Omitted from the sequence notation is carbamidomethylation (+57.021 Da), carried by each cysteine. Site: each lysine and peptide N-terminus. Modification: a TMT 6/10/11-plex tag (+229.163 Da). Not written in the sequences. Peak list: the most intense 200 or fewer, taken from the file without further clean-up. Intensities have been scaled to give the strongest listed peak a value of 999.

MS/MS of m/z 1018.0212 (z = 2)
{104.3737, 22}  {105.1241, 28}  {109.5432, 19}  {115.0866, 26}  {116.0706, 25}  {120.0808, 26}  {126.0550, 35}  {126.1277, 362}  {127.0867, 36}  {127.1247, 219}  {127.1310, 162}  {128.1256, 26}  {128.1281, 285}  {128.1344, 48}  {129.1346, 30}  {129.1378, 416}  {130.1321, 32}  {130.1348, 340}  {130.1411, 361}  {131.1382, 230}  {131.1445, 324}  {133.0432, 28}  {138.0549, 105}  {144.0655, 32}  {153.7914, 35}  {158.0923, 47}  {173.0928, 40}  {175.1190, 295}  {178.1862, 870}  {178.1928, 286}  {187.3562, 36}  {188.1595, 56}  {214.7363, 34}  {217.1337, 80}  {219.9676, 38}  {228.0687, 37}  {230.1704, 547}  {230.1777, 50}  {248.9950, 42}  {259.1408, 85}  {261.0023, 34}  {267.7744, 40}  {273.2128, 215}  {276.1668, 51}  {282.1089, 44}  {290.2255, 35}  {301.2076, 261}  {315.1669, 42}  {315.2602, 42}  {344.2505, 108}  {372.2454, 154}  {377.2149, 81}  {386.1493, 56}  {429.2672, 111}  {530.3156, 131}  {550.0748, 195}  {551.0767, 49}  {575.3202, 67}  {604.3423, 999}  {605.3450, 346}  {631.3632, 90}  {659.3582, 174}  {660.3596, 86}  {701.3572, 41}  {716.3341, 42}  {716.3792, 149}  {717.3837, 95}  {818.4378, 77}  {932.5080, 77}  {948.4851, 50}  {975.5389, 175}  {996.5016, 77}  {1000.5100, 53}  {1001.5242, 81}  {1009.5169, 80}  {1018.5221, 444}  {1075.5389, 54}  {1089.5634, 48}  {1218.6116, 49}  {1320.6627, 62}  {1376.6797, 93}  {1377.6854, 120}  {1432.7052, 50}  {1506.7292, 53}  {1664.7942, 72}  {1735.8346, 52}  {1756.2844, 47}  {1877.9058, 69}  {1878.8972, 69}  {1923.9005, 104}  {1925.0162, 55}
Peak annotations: 175.1190 (y1) | 276.1668 (y2) | 377.2149 (y3) | 604.3423 (y6) | 818.4378 (y8) | 1075.5389 (y10) | 1376.6797 (y13) | 301.2076 (b1) | 372.2454 (b2) | 429.2672 (b3) | 530.3156 (b4) | 659.3582 (b5) | 716.3792 (b6) | 158.0923 (y1-NH3) | 259.1408 (y2-NH3) | 701.3572 (y7-H2O) | 273.2128 (a1) | 344.2505 (a2) | 631.3632 (a5) | 173.0928 (int AT) | 120.0808 (immonium F) | 230.1704 (cleaved tag) | 126.1277 (reporter ion) | 127.1247 (reporter ion) | 127.1310 (reporter ion) | 128.1256 (reporter ion) | 128.1281 (reporter ion) | 128.1344 (reporter ion) | 129.1346 (reporter ion) | 129.1378 (reporter ion) | 130.1321 (reporter ion) | 130.1348 (reporter ion) | 130.1411 (reporter ion) | 131.1382 (reporter ion) | 131.1445 (reporter ion) | 605.3450 (y6 M+1) | 660.3596 (b5 M+1) | 717.3837 (b6 M+1) | 1377.6854 (y13 M+1)
Best match: AAGTEGPFQEVDGVATTR
Assignment confidence: 0.99
Mods: only the fixed ones | Error: +2.8 ppm | Organism: Homo sapiens | Neutral mass: 2034.028 Da

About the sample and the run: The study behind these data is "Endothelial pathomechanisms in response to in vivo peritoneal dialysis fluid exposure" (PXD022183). The specimen is from Homo sapiens. The protein sample was treated with trypsin for digestion. Precursors were fragmented using HCD; instrument: Q Exactive.